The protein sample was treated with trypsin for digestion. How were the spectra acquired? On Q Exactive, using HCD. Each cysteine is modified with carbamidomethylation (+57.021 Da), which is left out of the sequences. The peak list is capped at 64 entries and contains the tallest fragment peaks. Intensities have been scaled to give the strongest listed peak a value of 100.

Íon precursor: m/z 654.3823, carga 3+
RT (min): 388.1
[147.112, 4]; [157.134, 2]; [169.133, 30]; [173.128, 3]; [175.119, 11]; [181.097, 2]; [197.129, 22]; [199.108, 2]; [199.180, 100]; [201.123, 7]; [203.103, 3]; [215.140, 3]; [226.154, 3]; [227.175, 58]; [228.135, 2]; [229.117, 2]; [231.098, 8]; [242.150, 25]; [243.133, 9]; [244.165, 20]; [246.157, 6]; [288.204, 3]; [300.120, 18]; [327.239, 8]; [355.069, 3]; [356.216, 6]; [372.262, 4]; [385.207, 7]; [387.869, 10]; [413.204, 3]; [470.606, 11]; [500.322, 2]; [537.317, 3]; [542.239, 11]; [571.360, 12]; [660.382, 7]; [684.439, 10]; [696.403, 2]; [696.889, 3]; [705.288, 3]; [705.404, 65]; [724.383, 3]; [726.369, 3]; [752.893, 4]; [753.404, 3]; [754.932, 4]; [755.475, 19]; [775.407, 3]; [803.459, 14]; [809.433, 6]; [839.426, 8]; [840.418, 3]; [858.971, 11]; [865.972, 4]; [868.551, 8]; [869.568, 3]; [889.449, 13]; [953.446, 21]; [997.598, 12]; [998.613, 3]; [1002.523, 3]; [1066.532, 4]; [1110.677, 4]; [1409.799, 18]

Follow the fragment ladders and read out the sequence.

Precursor m/z = 654.3823, charge = 3+, neutral mass = 1960.125 Da.

y ions read from the C-terminal end; the starting point is water plus a proton (19.018):
y1 147.112: +128.094 = K
y2 244.165: +97.053 = P
y3 372.262: +128.097 = K
y4 500.322: +128.060 = Q
y5 571.360: +71.038 = A
y6 684.439: +113.079 = L/I
y7 755.475: +71.036 = A
y8 868.551: +113.076 = L/I
y9 997.598: +129.047 = E
y10 1110.677: +113.079 = L/I
y? 1409.799: +299.122 = a gap of unknown composition
From the final y ion to the full peptide (MH+): 551.33 = a gap of unknown composition

b-ion series, N-terminus onward, starting at 1.007 (a proton):
b2 227.175: +226.168 = a mass that would fit L/I + L/I
b3 356.216: +129.041 = E

Given the precursor mass, the b ion at 356.216 and the y ion at 1409.799 break bonds that are 196.12 apart: a gap consistent with P + V

The steps fix [226.168]E[196.12][299.122]LELALAQKPK, where a mass stands for residues that they leave open. Leu and Ile weigh the same, so both are written L.

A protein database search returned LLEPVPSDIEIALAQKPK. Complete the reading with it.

226.168 Da is LL, whose residues add up to 226.168.
196.12 Da is PV, whose residues add up to 196.121.
299.122 Da is PSD, whose residues add up to 299.112.
The whole peptide comes to 1960.124 Da, against 1960.125 measured.

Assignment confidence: high, 99%
Peak identities:
a2	199.180
y13²⁺	705.404
b2	227.175
int. PV-CO	169.133
y4-NH3²⁺	242.150
int. PV	197.129
y2	244.165
y7	755.475
int. PSD	300.120
y13	1409.799
y15²⁺	803.459
y5	571.360
y9	997.598
y16-H2O²⁺	858.971
y6	684.439
int. LE	243.133
y8	868.551
int. DI-CO	201.123
b3	356.216
y3	372.262
y14²⁺	754.932
y1	147.112
y10	1110.677
int. PSDI	413.204
y2-H2O	226.154
int. LE-CO	215.140
y13-NH3²⁺	696.889
y4	500.322
int. DI	229.117
y13-H2O²⁺	696.403